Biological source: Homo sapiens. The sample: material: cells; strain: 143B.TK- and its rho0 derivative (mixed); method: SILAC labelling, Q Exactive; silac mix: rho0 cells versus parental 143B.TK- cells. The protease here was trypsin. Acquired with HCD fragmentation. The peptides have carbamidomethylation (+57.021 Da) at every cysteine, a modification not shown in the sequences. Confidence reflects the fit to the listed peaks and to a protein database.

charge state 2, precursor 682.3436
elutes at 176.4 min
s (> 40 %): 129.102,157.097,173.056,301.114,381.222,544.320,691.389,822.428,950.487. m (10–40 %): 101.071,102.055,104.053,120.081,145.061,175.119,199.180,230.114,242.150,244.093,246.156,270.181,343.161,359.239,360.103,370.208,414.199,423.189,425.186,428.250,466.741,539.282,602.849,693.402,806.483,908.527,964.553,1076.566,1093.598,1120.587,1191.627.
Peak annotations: {"175.12": "y1", "246.16": "y2", "359.24": "y3", "544.32": "y5", "691.39": "y6", "822.43": "y7", "950.49": "y8", "1120.59": "y10", "1191.63": "y11", "173.06": "b1", "244.09": "b2", "301.11": "b3", "414.20": "b4", "145.06": "a1", "242.15": "internal LQ", "370.21": "internal AGLQ", "101.07": "immonium Q", "102.06": "immonium E", "104.05": "immonium M", "120.08": "immonium F"}
ID: [Carbamyl]-EAGLQMFGQLAR 99%
PTMs: carbamylation on the N-terminus; Molecular formula: C58H94N18O18S; Theoretical neutral mass: 1362.6714 Da; Precursor mass error: +0.9 ppm; Intensity explained: 59%; Bonds covered: 10 of 11; Protein match: Ubiquitin conjugation factor E4 A (UBE4A, Q14139); Residues: 833-844; Observed mass: 1362.673 Da; Residues the ladder does not order: G8-Q9